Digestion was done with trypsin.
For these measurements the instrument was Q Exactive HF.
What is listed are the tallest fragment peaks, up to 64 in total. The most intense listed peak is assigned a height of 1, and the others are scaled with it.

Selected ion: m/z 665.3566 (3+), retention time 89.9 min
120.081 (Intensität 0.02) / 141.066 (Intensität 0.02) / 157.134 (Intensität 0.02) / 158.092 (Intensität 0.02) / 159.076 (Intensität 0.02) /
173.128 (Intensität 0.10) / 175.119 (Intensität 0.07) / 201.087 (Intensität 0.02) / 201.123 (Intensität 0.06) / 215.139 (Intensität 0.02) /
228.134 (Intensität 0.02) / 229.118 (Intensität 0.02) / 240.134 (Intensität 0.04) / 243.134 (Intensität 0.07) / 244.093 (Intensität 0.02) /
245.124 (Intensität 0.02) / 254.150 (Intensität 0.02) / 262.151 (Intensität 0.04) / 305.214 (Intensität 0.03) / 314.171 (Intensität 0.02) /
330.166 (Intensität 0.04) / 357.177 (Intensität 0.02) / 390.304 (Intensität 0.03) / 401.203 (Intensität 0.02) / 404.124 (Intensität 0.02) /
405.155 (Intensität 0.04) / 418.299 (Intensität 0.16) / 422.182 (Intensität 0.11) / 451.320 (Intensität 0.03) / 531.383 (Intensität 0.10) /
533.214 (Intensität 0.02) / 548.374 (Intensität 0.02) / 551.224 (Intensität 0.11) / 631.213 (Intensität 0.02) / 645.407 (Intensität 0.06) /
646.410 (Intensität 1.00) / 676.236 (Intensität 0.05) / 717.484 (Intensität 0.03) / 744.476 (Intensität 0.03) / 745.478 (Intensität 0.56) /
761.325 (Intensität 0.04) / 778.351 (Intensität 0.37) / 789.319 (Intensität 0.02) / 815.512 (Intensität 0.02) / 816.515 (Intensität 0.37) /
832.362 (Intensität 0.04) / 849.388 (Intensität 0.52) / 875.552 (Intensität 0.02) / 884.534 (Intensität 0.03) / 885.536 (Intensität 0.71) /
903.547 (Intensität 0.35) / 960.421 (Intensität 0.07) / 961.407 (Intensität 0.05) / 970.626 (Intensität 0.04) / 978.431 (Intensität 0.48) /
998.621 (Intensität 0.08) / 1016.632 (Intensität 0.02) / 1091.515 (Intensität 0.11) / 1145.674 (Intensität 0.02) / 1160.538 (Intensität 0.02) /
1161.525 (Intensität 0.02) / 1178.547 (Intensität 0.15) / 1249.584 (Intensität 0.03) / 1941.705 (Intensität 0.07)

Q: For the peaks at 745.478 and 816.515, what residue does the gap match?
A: It works out to 71.037, which fits alanine (A) (residue mass 71.037).

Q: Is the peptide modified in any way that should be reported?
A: Yes. Present: a TMTpro tag on the N-terminus and carbamidomethylation on C13.

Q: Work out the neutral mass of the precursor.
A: With 1.00728 as the proton mass, (m/z − 1.00728) × 3 = 1993.048 Da.

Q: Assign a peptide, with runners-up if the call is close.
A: [TMTpro]-ILDVASLEALNEC[Carbamidomethyl]SR (99%)

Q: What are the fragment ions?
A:
175.119,y1
262.151,y2
422.182,y3
551.224,y4
778.351,y6
849.388,y7
978.431,y8
1091.515,y9
1178.547,y10
1249.584,y11
418.299,b1
531.383,b2
646.410,b3
745.478,b4
816.515,b5
903.547,b6
1016.632,b7
1145.674,b8
158.092,y1-NH3
245.124,y2-NH3
405.155,y3-NH3
533.214,y4-H2O
761.325,y6-NH3
832.362,y7-NH3
960.421,y8-H2O
961.407,y8-NH3
1160.538,y10-H2O
1161.525,y10-NH3
885.536,b6-H2O
998.621,b7-H2O
390.304,a1
717.484,a4
875.552,a6
141.066,AS-H2O internal
159.076,AS internal
173.128,SL-CO internal
201.087,EA internal
201.123,SL internal
215.139,LE-CO internal
228.134,LN internal
229.118,LD internal
243.134,LE internal
244.093,NE internal
314.171,LEA internal
330.166,SLE internal
357.177,LNE internal
401.203,ASLE internal
404.124,NEC[Carbamidomethyl] internal
305.214,cleaved tag

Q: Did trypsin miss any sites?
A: No missed sites.

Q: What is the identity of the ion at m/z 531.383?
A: The peak at m/z 531.383 is assigned to b2, which represents the first 2 residues (IL), charge 1+.